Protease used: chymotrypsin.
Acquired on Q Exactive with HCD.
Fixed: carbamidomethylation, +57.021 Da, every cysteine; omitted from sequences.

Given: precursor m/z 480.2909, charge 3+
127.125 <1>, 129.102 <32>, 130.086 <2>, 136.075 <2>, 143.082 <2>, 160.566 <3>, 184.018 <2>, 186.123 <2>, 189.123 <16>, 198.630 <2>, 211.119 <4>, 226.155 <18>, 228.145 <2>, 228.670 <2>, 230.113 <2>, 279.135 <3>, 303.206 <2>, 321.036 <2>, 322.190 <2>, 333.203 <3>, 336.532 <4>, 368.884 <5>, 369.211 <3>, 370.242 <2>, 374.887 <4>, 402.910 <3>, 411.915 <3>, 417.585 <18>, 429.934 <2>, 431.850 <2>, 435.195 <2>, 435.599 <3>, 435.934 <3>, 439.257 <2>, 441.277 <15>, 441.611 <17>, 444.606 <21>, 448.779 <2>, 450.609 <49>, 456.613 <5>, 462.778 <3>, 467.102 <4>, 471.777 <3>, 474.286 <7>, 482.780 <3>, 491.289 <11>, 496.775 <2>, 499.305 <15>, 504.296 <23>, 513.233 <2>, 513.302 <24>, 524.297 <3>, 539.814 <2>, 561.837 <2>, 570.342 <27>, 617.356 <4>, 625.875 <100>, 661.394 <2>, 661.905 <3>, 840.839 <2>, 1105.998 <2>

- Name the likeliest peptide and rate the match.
  ARAGKVRGQTPKVA
Assignment confidence: confident, 99%

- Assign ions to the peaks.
  y2	189.12
b2-NH3	211.12
b2	228.15
y6^2+	322.19
b7^2+	370.24
y13^3+	456.61
b9^2+	462.78
p-H2O^3+	474.29
b10-H2O^2+	504.30
b10^2+	513.30
b12-NH3^2+	617.36
b12^2+	625.88